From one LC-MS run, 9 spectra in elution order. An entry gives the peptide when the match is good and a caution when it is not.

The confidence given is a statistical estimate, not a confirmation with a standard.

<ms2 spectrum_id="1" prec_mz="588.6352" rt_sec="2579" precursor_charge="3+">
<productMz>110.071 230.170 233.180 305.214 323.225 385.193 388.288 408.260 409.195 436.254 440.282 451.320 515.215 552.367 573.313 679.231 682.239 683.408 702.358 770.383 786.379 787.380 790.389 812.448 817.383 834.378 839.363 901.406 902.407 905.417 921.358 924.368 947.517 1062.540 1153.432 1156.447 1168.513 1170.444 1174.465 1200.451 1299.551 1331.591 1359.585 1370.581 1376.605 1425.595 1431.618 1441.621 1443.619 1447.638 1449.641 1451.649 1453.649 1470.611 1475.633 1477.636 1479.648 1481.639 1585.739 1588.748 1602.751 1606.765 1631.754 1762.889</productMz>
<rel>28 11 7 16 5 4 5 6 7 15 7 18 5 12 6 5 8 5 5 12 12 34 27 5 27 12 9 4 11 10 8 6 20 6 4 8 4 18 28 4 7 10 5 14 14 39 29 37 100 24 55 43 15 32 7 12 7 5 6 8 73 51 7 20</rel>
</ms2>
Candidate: [TMTpro]-MHEDIEMTK[TMTpro] with a sodium ion in place of a proton (+21.982 Da) (unlocalised)
Confidence: about even, 40%
Measured neutral mass: 1762.884 Da
Peak annotations: 451.32 (y1); 552.37 (y2); 683.41 (y3); 947.52 (y5); 1062.54 (y6); 436.25 (b1); 573.31 (b2); 702.36 (b3); 817.38 (b4); 409.20 (b4++); 408.26 (a1); 110.07 (immonium H); 305.21 (cleaved tag)

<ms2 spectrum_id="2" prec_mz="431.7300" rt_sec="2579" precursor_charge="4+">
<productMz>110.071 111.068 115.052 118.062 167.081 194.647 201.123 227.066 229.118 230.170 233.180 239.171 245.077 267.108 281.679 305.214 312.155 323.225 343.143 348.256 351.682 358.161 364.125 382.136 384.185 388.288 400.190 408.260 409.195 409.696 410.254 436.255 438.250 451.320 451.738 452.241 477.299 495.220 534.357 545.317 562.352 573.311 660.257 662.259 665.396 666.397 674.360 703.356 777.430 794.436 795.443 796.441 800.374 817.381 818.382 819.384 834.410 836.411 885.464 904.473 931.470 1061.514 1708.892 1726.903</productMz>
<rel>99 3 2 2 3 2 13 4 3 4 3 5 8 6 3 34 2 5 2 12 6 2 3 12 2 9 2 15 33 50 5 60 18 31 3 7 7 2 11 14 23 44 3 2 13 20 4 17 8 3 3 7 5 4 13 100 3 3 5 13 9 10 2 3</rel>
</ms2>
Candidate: [TMTpro]-MHEDIEMT[Dehydrated]K[TMTpro]
Confidence: highly likely, 90%
PTMs: a TMTpro tag on the N-terminus, dehydration on T8 and a TMTpro tag on K9; Intensity explained: 52%; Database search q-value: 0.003; Measured neutral mass: 1722.891 Da
Peak annotations: 451.32 (y1); 534.36 (y2); 665.40 (y3); 794.44 (y4); 436.26 (b1); 573.31 (b2); 351.68 (b3++); 817.38 (b4); 409.20 (b4++); 400.19 (b4-H2O++); 408.26 (a1); 545.32 (a2); 674.36 (a3); 201.12 (DI-CO internal); 227.07 (ED-H2O internal); 229.12 (DI internal); 245.08 (ED internal); 267.11 (HE internal); 358.16 (EDI internal); 364.13 (HED-H2O internal); 382.14 (HED internal); 495.22 (HEDI internal); 110.07 (immonium H); 305.21 (cleaved tag)

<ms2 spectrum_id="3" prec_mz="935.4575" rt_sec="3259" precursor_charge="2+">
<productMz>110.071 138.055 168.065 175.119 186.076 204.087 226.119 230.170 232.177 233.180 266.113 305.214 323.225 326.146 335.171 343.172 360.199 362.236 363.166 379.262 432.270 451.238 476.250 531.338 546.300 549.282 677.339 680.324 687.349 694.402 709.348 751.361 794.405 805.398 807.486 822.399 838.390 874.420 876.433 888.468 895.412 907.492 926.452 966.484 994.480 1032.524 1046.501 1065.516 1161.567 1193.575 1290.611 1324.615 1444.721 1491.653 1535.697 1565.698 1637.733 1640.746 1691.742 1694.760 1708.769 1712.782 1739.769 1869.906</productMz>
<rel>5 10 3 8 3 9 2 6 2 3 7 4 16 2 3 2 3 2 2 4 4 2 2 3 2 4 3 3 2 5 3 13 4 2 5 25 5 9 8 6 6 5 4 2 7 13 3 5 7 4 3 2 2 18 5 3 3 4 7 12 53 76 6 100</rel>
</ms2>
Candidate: [TMTpro]-GW[Dioxidation]EEGVAQMSVGQR
Confidence: highly likely, 90%
PTMs: a TMTpro tag on the N-terminus and dioxidation on W2; Intensity explained: 38%; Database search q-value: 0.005; Protein: Peptidyl-prolyl cis-trans isomerase FKBP1A (Fkbp1a, Q62658); Measured neutral mass: 1868.900 Da
Peak annotations: 175.12 (y1); 360.20 (y3); 546.30 (y5); 677.34 (y6); 805.40 (y7); 876.43 (y8); 1032.52 (y10); 1161.57 (y11); 1290.61 (y12); 362.24 (b1); 709.35 (b3); 838.39 (b4); 895.41 (b5); 994.48 (b6); 1065.52 (b7); 1193.58 (b8); 1324.62 (b9); 343.17 (y3-NH3); 1491.65 (y13-NH3); 966.48 (a6); 926.45 (prec-H2O++); 1869.91 (prec); 305.21 (cleaved tag)

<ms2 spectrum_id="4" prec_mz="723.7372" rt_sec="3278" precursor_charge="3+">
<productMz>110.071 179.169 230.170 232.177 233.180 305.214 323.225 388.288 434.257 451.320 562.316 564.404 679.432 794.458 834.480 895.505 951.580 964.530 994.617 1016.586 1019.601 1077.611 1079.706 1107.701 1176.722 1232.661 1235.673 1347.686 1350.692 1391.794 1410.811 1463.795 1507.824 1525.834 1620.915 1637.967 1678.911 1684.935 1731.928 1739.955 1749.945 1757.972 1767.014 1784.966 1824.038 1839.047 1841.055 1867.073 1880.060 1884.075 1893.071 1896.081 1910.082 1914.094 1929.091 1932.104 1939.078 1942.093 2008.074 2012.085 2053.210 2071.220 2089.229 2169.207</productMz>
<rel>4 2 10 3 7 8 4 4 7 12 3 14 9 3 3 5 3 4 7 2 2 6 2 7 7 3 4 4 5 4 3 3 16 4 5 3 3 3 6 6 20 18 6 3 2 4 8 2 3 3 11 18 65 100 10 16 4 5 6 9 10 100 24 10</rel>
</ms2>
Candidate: [TMTpro]-EQK[TMTpro]LS[Phospho]TDDLK[TMTpro]
Confidence: almost certain, 98%
PTMs: a TMTpro tag on the N-terminus, a TMTpro tag on K3, phosphorylation on S5 and a TMTpro tag on K10; Intensity explained: 19%; Protein: Sodium channel regulatory subunit beta-2 (Scn2b, P54900); Measured neutral mass: 2168.190 Da
Peak annotations: 451.32 (y1); 564.40 (y2); 679.43 (y3); 794.46 (y4); 895.51 (y5); 434.26 (b1); 562.32 (b2); 994.62 (b3); 1107.70 (b4); 964.53 (y6-H3PO4); 1077.61 (y7-H3PO4); 1637.97 (y9-H3PO4); 1176.72 (b5-H3PO4); 1507.82 (b8-H3PO4); 1620.92 (b9-H3PO4); 1079.71 (a4); 2169.21 (prec); 305.21 (cleaved tag)

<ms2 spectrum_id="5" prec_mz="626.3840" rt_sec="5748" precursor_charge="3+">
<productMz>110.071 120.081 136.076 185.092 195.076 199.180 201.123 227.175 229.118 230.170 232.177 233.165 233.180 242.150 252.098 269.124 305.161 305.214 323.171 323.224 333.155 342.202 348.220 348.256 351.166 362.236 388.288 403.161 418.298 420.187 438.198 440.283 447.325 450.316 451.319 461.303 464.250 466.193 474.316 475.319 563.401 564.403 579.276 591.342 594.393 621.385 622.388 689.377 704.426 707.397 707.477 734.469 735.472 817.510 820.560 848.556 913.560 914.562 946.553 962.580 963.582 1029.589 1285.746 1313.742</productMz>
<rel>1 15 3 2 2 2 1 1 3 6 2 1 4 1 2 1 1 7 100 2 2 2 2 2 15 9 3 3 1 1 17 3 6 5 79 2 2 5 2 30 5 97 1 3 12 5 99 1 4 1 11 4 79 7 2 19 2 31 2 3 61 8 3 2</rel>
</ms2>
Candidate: [TMTpro]-GLFIIDPN[Ammonia-loss]GVIK[TMTpro]
Confidence: more likely than not, 70%
Measured neutral mass: 1876.130 Da
Peak annotations: 451.32 (y1); 564.40 (y2); 817.51 (y5); 914.56 (y6); 1029.59 (y7); 362.24 (b1); 475.32 (b2); 622.39 (b3); 735.47 (b4); 848.56 (b5); 963.58 (b6); 1313.74 (b10); 447.33 (a2); 594.39 (a3); 707.48 (a4); 820.56 (a5); 1285.75 (a10); 195.08 (PN[Ammonia-loss] internal); 199.18 (II-CO internal); 201.12 (ID-CO internal); 227.18 (II internal); 229.12 (ID internal); 252.10 (PN[Ammonia-loss]G internal); 342.20 (IID internal); 351.17 (PN[Ammonia-loss]GV internal); 464.25 (PN[Ammonia-loss]GVI internal); 120.08 (immonium F); 305.21 (cleaved tag)

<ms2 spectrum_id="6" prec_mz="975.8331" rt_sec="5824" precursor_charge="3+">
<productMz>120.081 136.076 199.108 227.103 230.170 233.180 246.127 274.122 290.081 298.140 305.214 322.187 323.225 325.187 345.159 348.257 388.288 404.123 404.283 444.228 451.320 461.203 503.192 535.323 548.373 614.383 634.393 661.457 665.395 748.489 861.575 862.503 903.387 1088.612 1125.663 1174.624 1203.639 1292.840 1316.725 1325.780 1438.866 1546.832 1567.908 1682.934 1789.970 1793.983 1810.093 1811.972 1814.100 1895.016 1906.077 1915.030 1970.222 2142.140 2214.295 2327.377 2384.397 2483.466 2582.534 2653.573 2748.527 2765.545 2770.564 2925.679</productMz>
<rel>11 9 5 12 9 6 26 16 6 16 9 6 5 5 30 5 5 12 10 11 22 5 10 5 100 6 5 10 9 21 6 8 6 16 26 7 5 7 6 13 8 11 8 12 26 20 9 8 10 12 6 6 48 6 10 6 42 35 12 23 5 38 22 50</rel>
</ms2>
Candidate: C[Carbamidomethyl]ENVATLDPINFETPEAYISLPK[TMTpro]
Confidence: highly likely, 90%
PTMs: carbamidomethylation on C1 and a TMTpro tag on K23; Intensity explained: 27%; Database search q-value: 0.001; Measured neutral mass: 2924.477 Da
Peak annotations: 451.32 (y1); 548.37 (y2); 661.46 (y3); 748.49 (y4); 861.58 (y5); 290.08 (b2); 404.12 (b3); 503.19 (b4); 903.39 (b8); 1203.64 (y19-NH3++); 298.14 (PEA internal); 325.19 (PIN internal); 461.20 (PEAY internal); 120.08 (immonium F); 136.08 (immonium Y); 305.21 (cleaved tag)

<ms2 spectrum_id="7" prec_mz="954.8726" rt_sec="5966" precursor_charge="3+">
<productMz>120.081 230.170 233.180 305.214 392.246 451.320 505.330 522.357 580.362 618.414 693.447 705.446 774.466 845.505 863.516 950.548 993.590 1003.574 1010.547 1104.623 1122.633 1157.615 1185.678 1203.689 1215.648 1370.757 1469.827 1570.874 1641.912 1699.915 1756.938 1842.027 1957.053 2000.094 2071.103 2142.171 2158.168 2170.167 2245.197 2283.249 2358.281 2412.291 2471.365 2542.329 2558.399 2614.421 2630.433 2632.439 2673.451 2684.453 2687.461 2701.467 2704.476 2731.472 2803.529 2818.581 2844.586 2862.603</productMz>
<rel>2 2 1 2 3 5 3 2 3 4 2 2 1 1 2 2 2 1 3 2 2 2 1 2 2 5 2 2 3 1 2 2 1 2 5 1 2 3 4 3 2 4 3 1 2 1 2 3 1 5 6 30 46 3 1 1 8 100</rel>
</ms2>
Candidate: no reliable match
Measured neutral mass: 2861.596 Da

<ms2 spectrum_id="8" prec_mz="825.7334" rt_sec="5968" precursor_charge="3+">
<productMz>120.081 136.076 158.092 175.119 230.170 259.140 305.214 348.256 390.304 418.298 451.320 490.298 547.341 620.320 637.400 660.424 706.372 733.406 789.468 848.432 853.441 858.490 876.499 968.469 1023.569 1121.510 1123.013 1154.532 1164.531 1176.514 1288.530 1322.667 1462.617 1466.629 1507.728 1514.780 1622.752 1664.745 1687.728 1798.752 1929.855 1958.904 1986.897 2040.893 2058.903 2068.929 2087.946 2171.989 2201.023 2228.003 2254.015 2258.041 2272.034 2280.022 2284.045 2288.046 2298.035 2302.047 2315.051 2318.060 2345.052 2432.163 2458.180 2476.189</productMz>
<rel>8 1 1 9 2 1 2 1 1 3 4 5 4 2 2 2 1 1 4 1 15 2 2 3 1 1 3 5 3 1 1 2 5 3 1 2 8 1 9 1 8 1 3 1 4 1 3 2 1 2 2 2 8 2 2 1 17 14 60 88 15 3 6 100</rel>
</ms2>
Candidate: [TMTpro]-IEIESFFEGEDFSETLTR + a sodium ion in place of a proton (+21.982 Da) (site open)
Confidence: highly likely, 90%
Protein: Endoplasmic reticulum chaperone BiP (Hspa5, P06761); Measured neutral mass: 2474.178 Da
Peak annotations: 175.12 (y1); 490.30 (y4); 706.37 (y6); 853.44 (y7); 968.47 (y8); 1154.53 (y10); 418.30 (b1); 547.34 (b2); 660.42 (b3); 789.47 (b4); 876.50 (b5); 1023.57 (b6); 1507.73 (b10); 1622.75 (b11); 158.09 (y1-NH3); 259.14 (y2-NH3); 1288.53 (y11-NH3); 1798.75 (y15-NH3); 858.49 (b5-H2O); 2068.93 (b15-H2O); 390.30 (a1); 120.08 (immonium F); 305.21 (cleaved tag)

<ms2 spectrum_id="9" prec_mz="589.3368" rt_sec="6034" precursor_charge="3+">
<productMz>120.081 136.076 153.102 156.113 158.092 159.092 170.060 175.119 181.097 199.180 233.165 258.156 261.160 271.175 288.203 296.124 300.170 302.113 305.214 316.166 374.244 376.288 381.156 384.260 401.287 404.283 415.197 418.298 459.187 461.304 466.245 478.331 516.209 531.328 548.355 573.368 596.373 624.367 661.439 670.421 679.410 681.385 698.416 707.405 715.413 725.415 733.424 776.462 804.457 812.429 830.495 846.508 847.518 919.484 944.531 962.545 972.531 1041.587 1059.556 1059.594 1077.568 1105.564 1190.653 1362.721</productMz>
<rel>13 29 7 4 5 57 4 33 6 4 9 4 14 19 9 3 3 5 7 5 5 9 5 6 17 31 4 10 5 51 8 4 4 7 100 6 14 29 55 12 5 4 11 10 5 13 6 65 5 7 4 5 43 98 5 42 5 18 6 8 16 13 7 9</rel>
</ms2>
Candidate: [TMTpro]-VGYTPD[Dehydrated]WIFLLR
Confidence: more likely than not, 65%
Alternatives: [TMTpro]-VGYT[Dehydrated]PDWIFLLR, less likely, 10%
The doubt is over which residue is modified.
Measured neutral mass: 1764.989 Da
Peak annotations under the best match: 175.12 (y1); 288.20 (y2); 401.29 (y3); 548.36 (y4); 661.44 (y5); 847.52 (y6); 944.53 (y7); 1041.59 (y8); 1362.72 (y11); 404.28 (b1); 461.30 (b2); 624.37 (b3); 725.42 (b4); 919.48 (b6); 1105.56 (b7); 158.09 (y1-NH3); 271.18 (y2-NH3); 384.26 (y3-NH3); 531.33 (y4-NH3); 830.50 (y6-NH3); 707.41 (b4-H2O); 804.46 (b5-H2O); 376.29 (a1); 596.37 (a3); 1077.57 (a7); 233.17 (IF-CO internal); 261.16 (IF internal); 296.12 (TPD[Dehydrated] internal); 300.17 (WI internal); 374.24 (IFL internal); 381.16 (PD[Dehydrated]W internal); 459.19 (YTPD[Dehydrated] internal); 120.08 (immonium F); 136.08 (immonium Y); 159.09 (immonium W); 305.21 (cleaved tag)

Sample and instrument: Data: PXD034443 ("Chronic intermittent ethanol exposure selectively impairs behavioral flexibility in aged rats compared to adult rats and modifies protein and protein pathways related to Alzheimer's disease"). Biological source: Rattus norvegicus. The sample: material: hippocampus; time: aged (70 weeks old at start); tmt mix: ethanol gavage and water gavage rats; fraction: 19. The sample was digested using trypsin. Data were collected on Q Exactive HF.